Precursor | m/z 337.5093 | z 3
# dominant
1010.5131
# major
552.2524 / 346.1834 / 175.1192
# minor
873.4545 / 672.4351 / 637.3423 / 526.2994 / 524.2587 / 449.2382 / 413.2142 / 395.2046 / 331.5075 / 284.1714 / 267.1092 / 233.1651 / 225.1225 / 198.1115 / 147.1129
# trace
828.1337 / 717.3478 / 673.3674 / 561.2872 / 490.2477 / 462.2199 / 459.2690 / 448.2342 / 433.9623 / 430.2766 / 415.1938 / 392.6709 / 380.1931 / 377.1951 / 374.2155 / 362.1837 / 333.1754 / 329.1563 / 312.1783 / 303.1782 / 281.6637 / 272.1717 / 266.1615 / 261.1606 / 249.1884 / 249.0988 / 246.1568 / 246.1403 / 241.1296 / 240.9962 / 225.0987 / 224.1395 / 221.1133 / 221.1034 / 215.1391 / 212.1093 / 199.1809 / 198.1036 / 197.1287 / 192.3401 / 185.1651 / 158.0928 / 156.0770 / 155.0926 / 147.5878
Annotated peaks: 175.1192 y1, 346.1834 y3, 459.2690 y4, 717.3478 y6, 873.4545 y7, 147.5878 b2(2+), 212.1093 b3(2+), 552.2524 b4, 333.1754 b5(2+), 158.0928 y1-NH3, 329.1563 y3-NH3, 524.2587 a4, 331.5075 prec-H2O(3+), 1010.5131 prec, 415.1938 internal REE
Matches: {"HREEIGNR": "99%"}
Elemental formula: C40H67N17O14
Bonds covered: 6 of 7
Source protein: G-rich sequence factor 1 (Grsf1, Q8C5Q4)
Position in protein: 309-316
Organism: Mus musculus
Neutral mass: 1009.506 Da
Residues whose order the peaks leave open: G6-N7

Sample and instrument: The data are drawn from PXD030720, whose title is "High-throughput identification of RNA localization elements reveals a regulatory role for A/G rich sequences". Organism: Mus musculus. Experimental condition: material: RNA pull-down eluate from differentiated neuronal cell lysate; extract: desthiobiotinylated RNA affinity purification. Digestion of the proteins employed trypsin. Instrument of acquisition: Q Exactive HF. The software merged each recognised isotope cluster into one peak at charge 1.